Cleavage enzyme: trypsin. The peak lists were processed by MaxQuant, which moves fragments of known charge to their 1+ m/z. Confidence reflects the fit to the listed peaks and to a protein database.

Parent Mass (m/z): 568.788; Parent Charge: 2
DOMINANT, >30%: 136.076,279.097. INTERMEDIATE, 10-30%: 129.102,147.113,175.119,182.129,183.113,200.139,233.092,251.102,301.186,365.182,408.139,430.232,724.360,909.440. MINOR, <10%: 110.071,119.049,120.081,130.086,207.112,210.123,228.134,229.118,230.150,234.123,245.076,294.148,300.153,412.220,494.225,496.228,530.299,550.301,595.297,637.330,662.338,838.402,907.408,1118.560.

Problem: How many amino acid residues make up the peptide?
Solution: A total of 10 residues.

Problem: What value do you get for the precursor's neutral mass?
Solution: Take the m/z, subtract 1.00728, multiply what remains by 2, and you get 1135.561 Da.

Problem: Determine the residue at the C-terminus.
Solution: R, arginine.

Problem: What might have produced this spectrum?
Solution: QVANSSFVER
Certainty: 0.99

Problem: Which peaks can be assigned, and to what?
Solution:
175.119 y1
550.301 y4
637.330 y5
724.360 y6
838.402 y7
909.440 y8
228.134 b2
210.123 b2-H2O
200.139 a2
120.081 immonium F

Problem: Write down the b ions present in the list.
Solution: b2.

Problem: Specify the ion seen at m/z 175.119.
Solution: The ion observed at m/z 175.119 is y1. It represents the last residue (R), charge 1+.

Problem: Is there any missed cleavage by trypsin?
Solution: Zero.

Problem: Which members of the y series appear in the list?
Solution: y1, y4, y5, y6, y7 and y8.